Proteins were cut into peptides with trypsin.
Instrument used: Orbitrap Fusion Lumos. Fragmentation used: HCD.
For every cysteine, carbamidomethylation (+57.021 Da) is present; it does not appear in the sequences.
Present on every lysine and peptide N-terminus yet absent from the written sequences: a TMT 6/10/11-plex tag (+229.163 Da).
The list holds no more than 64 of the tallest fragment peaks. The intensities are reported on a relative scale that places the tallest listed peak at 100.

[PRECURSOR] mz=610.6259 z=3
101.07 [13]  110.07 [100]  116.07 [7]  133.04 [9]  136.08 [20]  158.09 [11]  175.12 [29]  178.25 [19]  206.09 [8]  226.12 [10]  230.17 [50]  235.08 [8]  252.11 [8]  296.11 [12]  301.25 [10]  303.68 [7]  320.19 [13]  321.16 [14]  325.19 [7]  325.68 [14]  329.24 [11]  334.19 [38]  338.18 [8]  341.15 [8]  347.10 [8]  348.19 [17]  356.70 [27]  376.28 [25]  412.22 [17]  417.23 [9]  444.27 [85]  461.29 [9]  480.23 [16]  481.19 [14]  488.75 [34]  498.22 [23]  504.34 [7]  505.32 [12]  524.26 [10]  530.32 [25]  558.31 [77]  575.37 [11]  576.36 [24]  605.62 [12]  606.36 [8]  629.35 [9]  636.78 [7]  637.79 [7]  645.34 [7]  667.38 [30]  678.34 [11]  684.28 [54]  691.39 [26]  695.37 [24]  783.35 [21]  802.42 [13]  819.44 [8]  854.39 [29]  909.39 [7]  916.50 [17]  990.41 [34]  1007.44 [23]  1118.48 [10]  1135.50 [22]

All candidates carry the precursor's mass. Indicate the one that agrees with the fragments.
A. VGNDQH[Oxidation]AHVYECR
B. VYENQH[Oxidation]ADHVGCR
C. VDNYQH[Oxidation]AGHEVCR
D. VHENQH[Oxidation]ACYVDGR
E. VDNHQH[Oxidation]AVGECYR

Option: E; peptide: VDNHQH[Oxidation]AVGECYR.

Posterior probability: 90%
Matched peaks: imm Q (101.07), imm H (110.07), imm C(cam) (133.04), imm Y (136.08), y1-NH3 (158.09), y1 (175.12), intact tag (230.17), NH internal (252.11), a1 (301.25), y2-NH3 (321.16), b1 (329.24), y2 (338.18), GEC internal (347.10), b4²⁺ (348.19), b5²⁺ (412.22), b2 (444.27), b6-NH3²⁺ (480.23), y3-NH3 (481.19), b6²⁺ (488.75), y3 (498.22), b7²⁺ (524.26), a3 (530.32), b3 (558.31), y10²⁺ (636.78), a4 (667.38), b4-NH3 (678.34), y5 (684.28), b4 (695.37), y6 (783.35), y7 (854.39), y8-NH3 (990.41), y8 (1007.44), y9-NH3 (1118.48), y9 (1135.50)